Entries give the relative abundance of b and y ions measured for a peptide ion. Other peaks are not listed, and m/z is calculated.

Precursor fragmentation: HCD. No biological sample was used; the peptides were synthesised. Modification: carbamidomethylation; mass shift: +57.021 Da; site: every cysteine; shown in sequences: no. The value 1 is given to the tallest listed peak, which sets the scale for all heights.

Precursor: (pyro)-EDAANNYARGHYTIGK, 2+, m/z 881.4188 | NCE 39
147.1128|0.220 "y1"
204.1343|1.000 "y2"
227.0663|0.030 "b2"
298.1034|0.600 "b3"
317.2183|0.310 "y3"
369.1405|0.300 "b4"
418.2660|0.220 "y4"
483.1834|0.100 "b5"
581.3293|0.070 "y5"
591.2578|0.340 "b11^2+"
597.2263|0.200 "b6"
672.7894|0.080 "b12^2+"
723.3133|0.030 "b13^2+"
760.2897|0.150 "b7"
775.4097|0.040 "y7"
931.5108|0.030 "y8"
987.4279|0.200 "b9"
1002.5479|0.090 "y9"
1044.4493|0.360 "b10"
1165.6113|0.060 "y10"
1181.5083|0.350 "b11"
1279.6542|0.050 "y11"
1344.5715|0.040 "b12"
1393.6971|0.060 "y12"
1445.6193|0.040 "b13"

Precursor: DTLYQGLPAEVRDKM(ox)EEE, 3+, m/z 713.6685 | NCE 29
148.0604|0.130 "y1"
217.0819|0.410 "b2"
277.1030|0.030 "y2"
330.1660|0.320 "b3"
493.2293|0.090 "b4"
526.2399|0.040 "y8^2+"
553.1810|0.030 "y4"
590.7612|0.010 "y9^2+"
621.2878|0.020 "b5"
626.2797|0.010 "y10^2+"
674.8061|1.000 "y11^2+"
681.2760|0.030 "y5"
731.3481|0.130 "y12^2+"
759.8589|0.810 "y13^2+"
823.8881|0.370 "y14^2+"
905.4198|0.380 "y15^2+"
952.4041|0.030 "y7"
961.9619|0.080 "y16^2+"
1051.4724|0.040 "y8"
1180.5150|0.030 "y9"
1251.5521|0.030 "y10"
1348.6050|0.200 "y11"

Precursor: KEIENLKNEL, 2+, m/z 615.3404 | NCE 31
258.1448|0.273 "b2"
371.2289|0.318 "b3"
375.1874|0.296 "y3"
485.2718|0.591 "b8^2+"
503.2824|0.728 "y4"
549.7931|0.909 "b9^2+"
727.3985|1.000 "b6"
730.4094|0.432 "y6"
855.4935|0.682 "b7"
859.4520|0.523 "y7"
972.5360|0.637 "y8"
1101.5786|0.250 "y9"

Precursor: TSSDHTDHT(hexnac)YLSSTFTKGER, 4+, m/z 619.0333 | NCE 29
175.1190|0.260 "y1"
189.0870|0.360 "b2"
295.6665|0.080 "y5^2+"
361.1830|0.520 "y3"
369.2007|0.100 "y6^2+"
391.1460|0.050 "b4"
419.7245|0.070 "y7^2+"
441.1729|0.260 "b8^2+"
489.2780|0.290 "y4"
506.7565|0.290 "y9^2+"
563.2986|0.420 "y10^2+"
590.3256|0.480 "y5"
644.8303|0.290 "y11^2+"
694.9957|1.000 "y16^3+"
723.9905|0.520 "b18^3+"
737.3940|0.420 "y6"
744.2795|0.100 "b7"
838.4418|0.210 "y7"
881.3384|0.090 "b8"
925.4738|0.340 "y8"
1012.5058|0.720 "y9"
1041.9900|0.410 "y16^2+"
1085.4822|0.090 "b18^2+"
1125.5898|0.300 "y10"

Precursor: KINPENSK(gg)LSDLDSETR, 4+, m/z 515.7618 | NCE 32
175.1190|0.110 "y1"
242.1863|0.060 "b2"
246.6243|0.060 "y4^2+"
276.1666|0.530 "y2"
291.6659|0.020 "b5^2+"
304.1377|0.030 "y5^2+"
356.2292|0.520 "b3"
360.6798|0.020 "y6^2+"
392.2034|0.010 "b7^2+"
405.2092|0.290 "y3"
453.2820|0.190 "b4"
485.2597|0.010 "b12^3+"
492.2412|1.000 "y4"
513.2723|0.040 "b8^2+"
518.2513|0.010 "y9^2+"
569.8144|0.030 "b9^2+"
582.3246|0.200 "b5"
607.2682|0.940 "y5"
613.3304|0.020 "b10^2+"
639.3203|0.060 "y10^2+"
670.8439|0.130 "b11^2+"
682.8362|0.050 "y11^2+"
696.3675|0.120 "b6"
720.3522|0.140 "y6"
727.3859|0.020 "b12^2+"
739.8577|0.030 "y12^2+"
783.3995|0.160 "b7"
784.8994|0.010 "b13^2+"
835.3792|0.110 "y7"
922.4113|0.230 "y8"
1025.5375|0.040 "b8"
1035.4952|0.150 "y9"
1138.6215|0.020 "b9"

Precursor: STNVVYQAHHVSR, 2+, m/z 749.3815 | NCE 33
175.1190|0.070 "y1"
189.0870|0.070 "b2"
262.1510|0.120 "y2"
303.1299|0.390 "b3"
353.6908|0.020 "y6^2+"
361.2194|0.110 "y3"
402.1983|0.480 "b4"
498.2783|0.260 "y4"
499.2518|0.130 "y8^2+"
501.2667|0.110 "b5"
548.7859|0.120 "y9^2+"
598.3202|0.070 "y10^2+"
635.3372|0.310 "y5"
655.3416|0.100 "y11^2+"
664.3301|0.020 "b6"
705.8655|0.030 "y12^2+"
706.3743|0.330 "y6"
834.4329|0.350 "y7"
863.4258|0.030 "b8"
997.4962|1.000 "y8"
1000.4847|0.040 "b9"
1096.5647|0.690 "y9"
1137.5436|0.030 "b10"
1195.6331|0.100 "y10"
1236.6119|0.020 "b11"
1309.6760|0.060 "y11"

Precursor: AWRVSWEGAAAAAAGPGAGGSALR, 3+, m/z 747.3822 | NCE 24
175.1190|0.056 "y1"
393.2169|0.389 "y9^2+"
414.2248|0.019 "b3"
421.7276|0.222 "y10^2+"
457.2462|0.074 "y11^2+"
492.7647|0.056 "y12^2+"
503.2936|0.056 "y5"
522.2565|0.111 "b9^2+"
528.2833|0.056 "y13^2+"
557.7751|0.333 "b10^2+"
560.3151|0.278 "y6"
563.8018|0.019 "y14^2+"
593.2936|0.556 "b11^2+"
628.8122|0.722 "b12^2+"
631.3522|0.093 "y7"
664.3307|0.444 "b13^2+"
688.3737|0.074 "y8"
699.8493|0.148 "b14^2+"
728.3600|0.204 "b15^2+"
785.4265|0.833 "y9"
805.3972|0.074 "b17^2+"
840.9157|0.056 "b18^2+"
842.4479|1.000 "y10"
913.4850|0.481 "y11"
941.4532|0.056 "b21^2+"
972.4686|0.074 "b8"
984.5221|0.204 "y12"
1033.5138|0.037 "b23^2+"
1043.5057|0.056 "b9"
1055.5592|0.093 "y13"
1114.5428|0.056 "b10"
1185.5800|0.093 "b11"
1256.6171|0.074 "b12"
1327.6542|0.037 "b13"
1398.6913|0.074 "b14"
1455.7128|0.111 "b15"

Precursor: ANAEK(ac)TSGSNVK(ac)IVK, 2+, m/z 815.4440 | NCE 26
147.1128|0.100 "y1"
186.0873|0.130 "b2"
246.1812|0.230 "y2"
257.1244|0.160 "b3"
359.2653|0.150 "y3"
386.1670|0.100 "b4"
529.3708|0.170 "y4"
556.2726|0.240 "b5"
622.8641|0.120 "y11^2+"
628.4392|0.020 "y5"
636.3149|0.020 "b12^2+"
657.3203|0.100 "b6"
687.3854|0.080 "y12^2+"
722.9039|0.110 "y13^2+"
742.4822|0.070 "y6"
744.3522|0.030 "b7"
829.5142|0.120 "y7"
886.5356|0.370 "y8"
973.5677|0.740 "y9"
1074.6154|1.000 "y10"
1101.5171|0.030 "b11"
1244.7208|0.420 "y11"
1271.6227|0.030 "b12"
1373.7634|0.080 "y12"
1384.7067|0.060 "b13"
1483.7751|0.030 "b14"

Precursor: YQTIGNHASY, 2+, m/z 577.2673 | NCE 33
182.0812|0.590 "y1"
269.1132|0.240 "y2"
292.1292|0.880 "b2"
296.1297|0.060 "y5^2+"
393.1768|0.200 "b3"
477.2092|0.310 "y4"
486.7303|0.170 "b9^2+"
495.7356|0.080 "y9^2+"
591.2521|0.090 "y5"
648.2736|0.440 "y6"
761.3577|0.250 "y7"
862.4053|1.000 "y8"
972.4534|0.100 "b9"

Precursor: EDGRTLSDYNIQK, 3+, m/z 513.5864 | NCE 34
147.1128|0.811 "y1"
245.0768|0.054 "b2"
275.1714|0.892 "y2"
333.1845|0.081 "y5^2+"
388.2554|0.595 "y3"
458.1994|0.054 "b4"
502.2984|1.000 "y4"
559.2471|0.108 "b5"
647.8411|0.487 "y11^2+"
665.3617|0.811 "y5"
672.3311|0.081 "b6"
705.3546|0.243 "y12^2+"
759.3632|0.027 "b7"
780.3887|0.541 "y6"
867.4207|0.729 "y7"
874.3901|0.216 "b8"
1037.4534|0.027 "b9"
1151.4963|0.054 "b10"

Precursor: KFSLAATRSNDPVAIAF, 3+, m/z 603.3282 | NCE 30
166.0863|0.530 "y1"
237.1234|0.330 "y2"
276.1707|0.020 "b2"
476.2867|0.010 "b4"
547.3239|0.020 "b5"
596.3094|0.270 "b11^2+"
644.8359|0.180 "b12^2+"
694.3701|0.380 "b13^2+"
729.8886|1.000 "b14^2+"
786.4307|0.240 "b15^2+"
821.9492|0.080 "b16^2+"
1191.6117|0.030 "b11"
1458.7699|0.020 "b14"